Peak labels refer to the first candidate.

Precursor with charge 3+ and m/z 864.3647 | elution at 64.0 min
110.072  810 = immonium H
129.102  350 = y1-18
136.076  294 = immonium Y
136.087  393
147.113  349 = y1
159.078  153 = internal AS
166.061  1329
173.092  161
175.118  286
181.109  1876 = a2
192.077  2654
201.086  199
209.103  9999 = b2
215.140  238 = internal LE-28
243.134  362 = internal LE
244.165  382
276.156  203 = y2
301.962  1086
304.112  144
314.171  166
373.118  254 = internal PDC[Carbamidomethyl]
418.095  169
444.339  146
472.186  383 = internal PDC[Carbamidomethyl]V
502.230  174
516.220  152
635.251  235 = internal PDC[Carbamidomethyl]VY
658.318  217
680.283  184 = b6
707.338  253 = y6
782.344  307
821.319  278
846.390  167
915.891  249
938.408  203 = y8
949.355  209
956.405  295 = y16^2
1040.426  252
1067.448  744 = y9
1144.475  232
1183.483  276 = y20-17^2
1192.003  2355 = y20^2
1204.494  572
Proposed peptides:
#1 AHPDC[Carbamidomethyl]VYADNPFHEC[Carbamidomethyl]ASAC[Carbamidomethyl]LEK: 90%
Modifications: carbamidomethylation on C5, carbamidomethylation on C15 and carbamidomethylation on C19 | Formula: C109H159N31O37S3 | Monoisotopic mass: 2590.0675 Da | Bonds covered: 7 of 21 | Measured neutral mass: 2590.072 Da | Residues the ladder does not order: A1-H2, P3-V6, Y7-H13, C15-A16, S17-L20

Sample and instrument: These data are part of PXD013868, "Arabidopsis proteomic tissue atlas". Material from Arabidopsis thaliana was analysed. Sample details: strain: Columbia-0; genotype: wild type. The digesting enzyme was trypsin. MS instrument: Q Exactive HF | fragmentation: HCD.